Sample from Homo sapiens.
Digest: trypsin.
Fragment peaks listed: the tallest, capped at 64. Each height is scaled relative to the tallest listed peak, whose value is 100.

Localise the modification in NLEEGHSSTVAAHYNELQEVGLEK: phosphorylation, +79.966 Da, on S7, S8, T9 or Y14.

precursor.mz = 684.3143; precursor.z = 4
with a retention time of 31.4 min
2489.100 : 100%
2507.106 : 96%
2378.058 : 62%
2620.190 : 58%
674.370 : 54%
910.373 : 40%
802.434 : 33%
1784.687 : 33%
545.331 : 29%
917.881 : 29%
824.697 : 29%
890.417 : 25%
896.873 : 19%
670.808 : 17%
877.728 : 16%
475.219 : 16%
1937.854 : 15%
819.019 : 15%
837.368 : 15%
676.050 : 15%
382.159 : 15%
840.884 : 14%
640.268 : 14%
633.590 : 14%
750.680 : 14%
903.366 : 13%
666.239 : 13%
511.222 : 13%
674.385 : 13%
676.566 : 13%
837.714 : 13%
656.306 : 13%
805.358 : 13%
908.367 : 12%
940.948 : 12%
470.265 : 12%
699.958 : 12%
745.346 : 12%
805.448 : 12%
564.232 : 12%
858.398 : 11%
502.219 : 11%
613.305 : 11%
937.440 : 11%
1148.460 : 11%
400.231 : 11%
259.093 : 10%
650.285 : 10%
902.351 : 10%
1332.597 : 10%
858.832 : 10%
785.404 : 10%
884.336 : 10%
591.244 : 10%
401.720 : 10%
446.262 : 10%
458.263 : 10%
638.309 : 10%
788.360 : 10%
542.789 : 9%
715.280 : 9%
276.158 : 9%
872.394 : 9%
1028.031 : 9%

On the basis of y13++ at 805.358, y14++ at 840.884 and y15++ at 890.417, the site that fits is Y14, not T9. y13++ at 805.358, y14++ at 840.884 and y15++ at 890.417 can be explained by Y14 but not by S8. The ion evidence from y13++ at 805.358, y14++ at 840.884 and y15++ at 890.417 matches a modified Y14 and not a modification on S7. Y14 is the site: NLEEGHSSTVAAHY(ph)NELQEVGLEK.

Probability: 99%
Labelled peaks: y2 (276.158), y4 (446.262), y5 (545.331), y6 (674.370), y7 (802.434), y7++ (401.720), y8++ (458.263), y13++ (805.358), y14++ (840.884), y15++ (890.417), y16++ (940.948), y21 (2378.058), y22 (2507.106), y23 (2620.190), b15+++ (564.232), b16++ (910.373), y7-NH3 (785.404), y22-H2O (2489.100), EE internal (259.093), LQEV internal (470.265)